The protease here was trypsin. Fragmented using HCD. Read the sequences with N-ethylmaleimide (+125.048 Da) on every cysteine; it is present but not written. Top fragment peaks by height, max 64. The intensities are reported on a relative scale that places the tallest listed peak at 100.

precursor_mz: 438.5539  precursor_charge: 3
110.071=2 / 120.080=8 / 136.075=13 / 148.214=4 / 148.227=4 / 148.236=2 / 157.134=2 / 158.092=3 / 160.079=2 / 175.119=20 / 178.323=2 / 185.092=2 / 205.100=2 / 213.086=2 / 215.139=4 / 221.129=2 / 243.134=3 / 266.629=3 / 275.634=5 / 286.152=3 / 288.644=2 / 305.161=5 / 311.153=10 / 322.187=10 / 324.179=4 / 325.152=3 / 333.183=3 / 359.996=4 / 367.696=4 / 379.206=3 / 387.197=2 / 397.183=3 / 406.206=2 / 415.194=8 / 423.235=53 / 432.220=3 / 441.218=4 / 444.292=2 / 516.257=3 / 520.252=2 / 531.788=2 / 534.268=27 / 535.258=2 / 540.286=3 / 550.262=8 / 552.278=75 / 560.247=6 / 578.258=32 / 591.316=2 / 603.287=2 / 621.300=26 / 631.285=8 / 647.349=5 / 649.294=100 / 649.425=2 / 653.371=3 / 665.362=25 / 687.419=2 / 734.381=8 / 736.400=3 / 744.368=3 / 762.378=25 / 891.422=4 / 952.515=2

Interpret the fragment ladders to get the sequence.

The precursor is at m/z 438.5539, its charge is 3+, and its neutral mass is 1312.640 Da.

y ladder, starting at 19.018 for water plus a proton, read from the C-terminus:
y1 175.119: +156.101 = R
y2 322.187: +147.068 = F
y3 423.235: +101.048 = T
y4 552.278: +129.043 = E
y5 665.362: +113.084 = L/I
y6 736.400: +71.038 = A
Step from the final y ion to the whole peptide (MH+): 577.25 = unidentified residues

For the b series, read from the N-terminus and start from a proton (1.007):
b2 286.152: +285.145 = maybe E + R, or V + W; order not shown
b3 415.194: +129.042 = E
b4 578.258: +163.064 = Y
b5 649.294: +71.036 = A
b6 762.378: +113.084 = L/I
b7 891.422: +129.044 = E
Between the last b ion and the whole peptide (MH+ - H2O): 404.21 = unidentified residues

So far the sequence reads [gap 285.145]EYALETFR, with masses in place of the unread parts. Each L may be isoleucine.

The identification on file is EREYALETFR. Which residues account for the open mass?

- ER: calculated 285.144, observed 285.145
The peptide's calculated mass is 1312.641 Da.

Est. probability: 99%
Explained peaks: 175.119 [y1+], 322.187 [y2+], 423.235 [y3+], 552.278 [y4+], 665.362 [y5+], 333.183 [y5++], 736.400 [y6+], 286.152 [b2+], 415.194 [b3+], 578.258 [b4+], 649.294 [b5+], 325.152 [b5++], 762.378 [b6+], 891.422 [b7+], 158.092 [y1-NH3+], 305.161 [y2-NH3+], 406.206 [y3-NH3+], 534.268 [y4-H2O+], 647.349 [y5-H2O+], 324.179 [y5-H2O++], 397.183 [b3-H2O+], 560.247 [b4-H2O+], 631.285 [b5-H2O+], 744.368 [b6-H2O+], 387.197 [a3+], 550.262 [a4+], 621.300 [a5+], 734.381 [a6+], 215.139 [int(LE-CO)], 243.134 [int(LE)], 520.252 [int(REYA)], 120.080 [Imm-F], 136.075 [Imm-Y]